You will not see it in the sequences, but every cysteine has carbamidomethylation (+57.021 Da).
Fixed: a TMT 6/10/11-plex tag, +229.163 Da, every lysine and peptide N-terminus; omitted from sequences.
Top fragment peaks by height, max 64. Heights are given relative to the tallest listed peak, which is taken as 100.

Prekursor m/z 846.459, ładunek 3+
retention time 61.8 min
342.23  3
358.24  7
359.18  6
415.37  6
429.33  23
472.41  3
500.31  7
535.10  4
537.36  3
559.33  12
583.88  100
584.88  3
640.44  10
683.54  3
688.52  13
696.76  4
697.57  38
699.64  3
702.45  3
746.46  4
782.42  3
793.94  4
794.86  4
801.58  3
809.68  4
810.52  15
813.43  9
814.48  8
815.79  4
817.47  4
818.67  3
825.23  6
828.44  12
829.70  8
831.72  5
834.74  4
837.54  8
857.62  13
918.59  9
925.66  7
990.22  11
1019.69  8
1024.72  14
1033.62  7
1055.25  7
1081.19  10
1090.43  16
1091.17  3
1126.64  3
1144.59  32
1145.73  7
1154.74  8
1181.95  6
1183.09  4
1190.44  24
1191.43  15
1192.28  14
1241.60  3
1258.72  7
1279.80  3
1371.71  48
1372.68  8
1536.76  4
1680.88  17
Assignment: QAAKPPDLNPETEESIPSR (high, 99%)
PTMs: only the fixed ones
Explained intensity: 70%
Cleavages seen: 11 of 18
Source protein: Histone-lysine N-methyltransferase 2A (KMT2A, Q03164)
Position in protein: 1665-1683
Order not fixed by the main ion series: P5-D7, P10-E11, S15-R19
Ions assigned: 583.88 = b7^2+; 1371.71 = y12; 697.57 = b9^2+; 1144.59 = y10; 429.33 = b2; 1680.88 = y15; 1090.43 = b16^2+ or y18^2+; 810.52 = b11^2+; 1024.72 = b15-18^2+; 857.62 = b4; 688.52 = y6 or b9-18^2+; 559.33 = y5; 990.22 = b14^2+; 1081.19 = b16-18^2+; 640.44 = b8^2+; 918.59 = y8; 1019.69 = y16^2+; 1372.68 = y12 iso1; 358.24 = b1; 925.66 = b13^2+; 1258.72 = y11; 500.31 = b3; 1145.73 = y10 iso1; 1055.25 = y17^2+; 817.47 = y7; 801.58 = b11-18^2+; 342.23 = y3-17; 1126.64 = y10-18; 1241.60 = y11-17; 818.67 = y7 iso1; 1279.80 = b8

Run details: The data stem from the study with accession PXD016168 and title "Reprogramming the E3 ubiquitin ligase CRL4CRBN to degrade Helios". The specimen is from Homo sapiens. The study develops small-molecule molecular glues that reprogram the CRL4-CRBN E3 ligase to degrade the Treg transcription factor Helios. Global proteomics in Jurkat cells treated with DMSO (triplicate) or 1 µM of compound ALV1 or ALV2 for 4 hours assesses degradation selectivity, with all conditions multiplexed in one TMT 11-plex pool analysed as 24 fractions. Experimental condition: run type: fraction series; strain: Jurkat; material: cells; health: T-cell acute lymphoblastic leukemia cell line; time: 4 hours; tmt channels: vehicle (DMSO) x3, ALV1 1 µM, ALV2 1 µM; fraction: 15. The protease here was trypsin. Fragmentation: CID; instrument: Orbitrap Fusion Lumos. Fragment tolerance: 0.5 m/z.